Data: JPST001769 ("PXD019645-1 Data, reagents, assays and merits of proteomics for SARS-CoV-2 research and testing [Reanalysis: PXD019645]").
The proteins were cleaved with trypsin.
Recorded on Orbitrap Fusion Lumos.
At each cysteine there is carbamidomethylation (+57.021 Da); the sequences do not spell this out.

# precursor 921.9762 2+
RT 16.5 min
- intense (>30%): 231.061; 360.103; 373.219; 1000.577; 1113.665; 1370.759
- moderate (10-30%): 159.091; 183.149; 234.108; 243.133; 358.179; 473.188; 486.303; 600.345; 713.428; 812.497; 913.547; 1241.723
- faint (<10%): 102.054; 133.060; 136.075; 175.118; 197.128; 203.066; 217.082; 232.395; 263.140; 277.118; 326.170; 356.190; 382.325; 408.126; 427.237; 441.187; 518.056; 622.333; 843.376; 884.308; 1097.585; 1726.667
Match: DDEIEQLSTVLNLPTR
Match confidence: 99%
PTMs: none | Formula: C78H131N21O30 | Precursor error: +0.4 ppm | Intensity explained: 74% | Cleavages seen: 13 of 15 | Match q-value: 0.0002
Ions assigned: 1000.577 [y_9+] | 360.103 [b_3+] | 1113.665 [y_10+] | 373.219 [y_3+] | 231.061 [b_2+] | 1370.759 [y_12+] | 713.428 [y_6+] | 1241.723 [y_11+] | 913.547 [y_8+] | 473.188 [b_4+] | 600.345 [y_5+] | 812.497 [y_7+] | 486.303 [y_4+] | 243.133 [internal EI] | 843.376 [b_7+] | 102.054 [imm E] | 356.190 [y_3-NH3+] | 175.118 [y_1+] | 203.066 [a_2+]